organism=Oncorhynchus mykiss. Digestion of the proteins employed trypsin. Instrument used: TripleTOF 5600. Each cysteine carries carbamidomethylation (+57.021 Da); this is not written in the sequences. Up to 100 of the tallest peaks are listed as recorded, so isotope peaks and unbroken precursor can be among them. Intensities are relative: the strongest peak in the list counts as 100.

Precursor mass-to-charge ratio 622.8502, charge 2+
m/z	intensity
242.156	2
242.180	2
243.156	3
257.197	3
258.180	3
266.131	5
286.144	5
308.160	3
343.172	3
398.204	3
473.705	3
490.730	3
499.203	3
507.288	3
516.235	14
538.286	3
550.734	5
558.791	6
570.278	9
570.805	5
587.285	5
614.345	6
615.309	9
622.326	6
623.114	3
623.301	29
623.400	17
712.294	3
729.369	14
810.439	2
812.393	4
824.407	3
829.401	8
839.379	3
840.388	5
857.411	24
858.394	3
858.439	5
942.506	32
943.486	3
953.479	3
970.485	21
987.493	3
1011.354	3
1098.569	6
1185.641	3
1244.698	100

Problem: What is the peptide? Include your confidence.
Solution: RETEVNQLKK 95%

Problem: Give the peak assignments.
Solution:
m/z 257.20: y2-H2O
m/z 258.18: y2-NH3
m/z 286.14: b2
m/z 308.16: b5++
m/z 499.20: b4-NH3
m/z 516.24: b4
m/z 614.35: precursor-NH3++
m/z 615.31: b5
m/z 839.38: b7-H2O
m/z 840.39: b7-NH3
m/z 857.41: b7
m/z 942.51: y8-NH3
m/z 953.48: b8-NH3
m/z 970.49: b8
m/z 1098.57: b9

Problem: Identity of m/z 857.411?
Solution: The signal at m/z 857.411 is annotated b7: the first 7 residues (RETEVNQ), charge 1+.